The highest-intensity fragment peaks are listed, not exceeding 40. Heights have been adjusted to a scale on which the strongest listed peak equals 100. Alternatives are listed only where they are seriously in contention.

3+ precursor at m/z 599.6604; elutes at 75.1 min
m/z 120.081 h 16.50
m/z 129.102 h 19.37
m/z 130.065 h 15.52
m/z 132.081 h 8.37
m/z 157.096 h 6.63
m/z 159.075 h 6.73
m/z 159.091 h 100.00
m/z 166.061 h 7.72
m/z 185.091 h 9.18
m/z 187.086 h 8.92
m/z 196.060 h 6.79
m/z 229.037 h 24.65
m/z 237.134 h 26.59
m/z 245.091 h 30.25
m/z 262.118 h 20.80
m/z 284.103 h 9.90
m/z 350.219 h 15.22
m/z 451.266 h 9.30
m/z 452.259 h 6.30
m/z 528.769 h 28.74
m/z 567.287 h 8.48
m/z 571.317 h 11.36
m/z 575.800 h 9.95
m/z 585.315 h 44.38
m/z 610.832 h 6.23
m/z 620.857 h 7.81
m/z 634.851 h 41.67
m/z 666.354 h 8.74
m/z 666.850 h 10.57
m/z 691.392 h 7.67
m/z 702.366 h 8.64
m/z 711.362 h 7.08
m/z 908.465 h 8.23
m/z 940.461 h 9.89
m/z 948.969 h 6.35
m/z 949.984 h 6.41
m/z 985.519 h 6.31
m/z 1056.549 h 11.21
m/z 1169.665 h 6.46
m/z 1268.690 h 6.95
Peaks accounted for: 1056.549 is b11; 528.769 is b11^2; 585.315 is b12^2; 1268.690 is b13; 634.851 is b13^2; 691.392 is b14^2; 159.091 is immonium W
Likeliest peptide: KGRVAVGSDADLVIWNP (90%)
Elemental formula: C80H129N23O24; Precursor mass error: +0.7 ppm; Species: Homo sapiens; Residues the ladder does not order: K1-D11, W15-P17

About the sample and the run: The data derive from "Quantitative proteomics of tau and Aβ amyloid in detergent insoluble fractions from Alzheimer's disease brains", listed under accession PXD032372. The sample material stems from Homo sapiens. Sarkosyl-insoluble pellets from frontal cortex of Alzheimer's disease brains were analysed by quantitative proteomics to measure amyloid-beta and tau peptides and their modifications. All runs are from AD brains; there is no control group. Sample conditions: material: frontal cortex; clinical group: Alzheimer's disease. Enzymatic digestion was performed using Lys-N. MS/MS on Orbitrap Eclipse, fragmentation by HCD.